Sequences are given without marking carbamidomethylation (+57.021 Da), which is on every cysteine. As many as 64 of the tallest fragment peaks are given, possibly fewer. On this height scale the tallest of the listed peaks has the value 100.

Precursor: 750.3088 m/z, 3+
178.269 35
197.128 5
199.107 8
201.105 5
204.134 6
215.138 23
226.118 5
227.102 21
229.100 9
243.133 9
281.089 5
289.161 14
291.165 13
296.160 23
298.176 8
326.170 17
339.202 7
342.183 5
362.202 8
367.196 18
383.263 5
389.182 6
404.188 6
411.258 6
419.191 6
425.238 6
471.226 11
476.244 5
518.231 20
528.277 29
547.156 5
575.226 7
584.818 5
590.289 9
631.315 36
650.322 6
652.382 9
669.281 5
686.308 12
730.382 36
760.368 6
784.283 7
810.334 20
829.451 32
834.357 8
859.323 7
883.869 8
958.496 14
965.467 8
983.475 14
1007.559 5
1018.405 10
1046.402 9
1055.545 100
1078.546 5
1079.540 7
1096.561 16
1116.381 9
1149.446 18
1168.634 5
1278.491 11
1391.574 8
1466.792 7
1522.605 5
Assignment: EIAAFPMLEMS[+79.9663]DDENNASGK - very high
PTMs: phosphorylation on S11; Theoretical neutral mass: 2247.9065 Da; Matched intensity: 30%; Backbone bonds with an ion: 10 of 19; Order taken from the database: E1-I2, A3-F5, P6-M7, L8-M10, S11-D12, D13-E14, G19-K20
Fragment assignments:
  204.134 y2
  215.138 a2
  243.133 b2
  291.165 y3
  296.160 b3-H2O
  342.183 int. PML
  362.202 y4
  367.196 b4-H2O
  471.226 int. PMLE
  476.244 y5
  575.226 y11-H3PO4 2+
  590.289 y6
  760.368 b7
  810.334 y15-H3PO4 2+
  834.357 y8
  859.323 y15 2+
  883.869 y16-H3PO4 2+
  1018.405 y10-H3PO4
  1116.381 y10
  1149.446 y11-H3PO4
  1278.491 y12-H3PO4
  1391.574 y13-H3PO4
  1522.605 y14-H3PO4

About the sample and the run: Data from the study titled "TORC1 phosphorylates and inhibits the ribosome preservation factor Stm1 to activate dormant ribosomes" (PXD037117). The study's record names Saccharomyces cerevisiae and Homo sapiens. Conditions of this sample: extract: phosphopeptides (Fe(III)-IMAC enrichment). Acquisition instrument: Orbitrap Fusion Lumos.